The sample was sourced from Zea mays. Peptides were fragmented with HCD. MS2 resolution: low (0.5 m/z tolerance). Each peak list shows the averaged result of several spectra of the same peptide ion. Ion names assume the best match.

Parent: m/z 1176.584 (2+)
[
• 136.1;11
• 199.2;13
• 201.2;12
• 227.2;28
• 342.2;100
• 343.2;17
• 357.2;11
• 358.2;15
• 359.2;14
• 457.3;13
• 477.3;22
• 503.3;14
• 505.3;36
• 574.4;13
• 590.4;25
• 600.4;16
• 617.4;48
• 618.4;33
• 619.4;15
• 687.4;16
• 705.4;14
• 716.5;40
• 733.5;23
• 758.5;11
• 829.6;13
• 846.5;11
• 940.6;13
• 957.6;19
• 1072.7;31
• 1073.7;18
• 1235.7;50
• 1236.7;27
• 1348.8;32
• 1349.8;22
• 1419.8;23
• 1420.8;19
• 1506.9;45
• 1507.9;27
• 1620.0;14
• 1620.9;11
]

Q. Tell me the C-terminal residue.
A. K, lysine.

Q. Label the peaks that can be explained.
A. 503.3 (y4) | 617.4 (y5 +N) | 716.5 (y6 +V) | 829.6 (y7 +I) | 957.6 (y8 +Q) | 1072.7 (y9 +D) | 1235.7 (y10 +Y) | 1348.8 (y11 +L) | 1419.8 (y12 +A) | 1506.9 (y13 +S) | 1620.0 (y14 +L) | 733.5 (b6) | 846.5 (b7 +L) | 600.4 (y5-NH3) | 940.6 (y8-NH3) | 201.2 (a2) | 705.4 (a6) | 136.1 (immonium Y) | 1073.7 (y9 M+1) | 1236.7 (y10 M+1) | 1349.8 (y11 M+1) | 1420.8 (y12 M+1) | 1507.9 (y13 M+1) | 1620.9 (y14 M+1)

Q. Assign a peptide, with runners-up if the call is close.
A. DLPEDYLSALYDQIVNNEIK - 99%

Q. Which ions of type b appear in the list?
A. b6 and b7.

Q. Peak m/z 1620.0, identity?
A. m/z 1620.0 represents y14, namely the last 14 residues (LSALYDQIVNNEIK), charge 1+.